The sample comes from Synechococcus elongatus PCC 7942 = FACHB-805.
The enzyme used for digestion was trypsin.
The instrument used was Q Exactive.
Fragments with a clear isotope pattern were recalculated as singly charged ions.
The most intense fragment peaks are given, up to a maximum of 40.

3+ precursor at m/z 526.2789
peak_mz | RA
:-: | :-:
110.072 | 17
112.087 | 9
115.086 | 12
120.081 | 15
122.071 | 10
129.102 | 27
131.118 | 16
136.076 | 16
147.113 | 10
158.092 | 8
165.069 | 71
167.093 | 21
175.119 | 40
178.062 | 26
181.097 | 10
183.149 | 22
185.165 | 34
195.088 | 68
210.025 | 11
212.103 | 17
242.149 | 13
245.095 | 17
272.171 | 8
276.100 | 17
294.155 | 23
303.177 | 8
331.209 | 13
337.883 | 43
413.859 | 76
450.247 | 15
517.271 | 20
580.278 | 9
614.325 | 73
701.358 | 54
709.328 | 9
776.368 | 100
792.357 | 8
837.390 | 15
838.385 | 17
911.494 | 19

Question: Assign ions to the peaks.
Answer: 175.12 [y1 +R] | 331.21 [y3 +VG] | 517.27 [y5 +GE] | 614.33 [y6 +P] | 701.36 [y7 +S] | 911.49 [y9 +PL] | 195.09 [b2 +GH] | 294.16 [b3 +V] | 158.09 [y1-NH3] | 167.09 [a2] | 110.07 [imm(H)] | 112.09 [imm(R-NH3)]

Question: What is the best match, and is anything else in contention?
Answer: GHVKPM[+15.9949]PLSPGEVGR
ID confidence: 99%

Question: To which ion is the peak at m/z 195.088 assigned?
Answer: m/z 195.088: b2, the first 2 residues (GH), charge 1+.